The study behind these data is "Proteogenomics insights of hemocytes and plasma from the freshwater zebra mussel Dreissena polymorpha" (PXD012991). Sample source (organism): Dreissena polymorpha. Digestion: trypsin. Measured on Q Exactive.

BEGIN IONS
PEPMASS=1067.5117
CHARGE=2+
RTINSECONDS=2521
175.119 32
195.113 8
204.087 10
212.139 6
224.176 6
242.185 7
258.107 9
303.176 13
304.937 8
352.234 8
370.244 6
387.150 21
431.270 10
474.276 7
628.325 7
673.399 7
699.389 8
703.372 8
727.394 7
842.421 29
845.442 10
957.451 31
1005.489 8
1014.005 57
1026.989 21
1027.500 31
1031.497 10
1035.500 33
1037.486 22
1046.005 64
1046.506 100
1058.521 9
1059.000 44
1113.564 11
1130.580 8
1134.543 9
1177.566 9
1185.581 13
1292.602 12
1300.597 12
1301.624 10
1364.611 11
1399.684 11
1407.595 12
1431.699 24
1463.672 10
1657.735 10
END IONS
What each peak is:
175.12	y1
224.18	b2-18
242.19	b2
303.18	y2
352.23	b3-18
370.24	b3
387.15	internal QEE
474.28	y3
628.33	b5
699.39	y5-17
727.39	b6
842.42	b7
845.44	y6
957.45	b8
1035.50	p-64^2+
1059.00	p-17^2+
1113.56	y9-64
1177.57	y9
1292.60	y10
1407.60	y11
Candidate: KLQEEVDDANM(ox)ELEK(carb)QR - 0.75
Observed mass: 2133.009 Da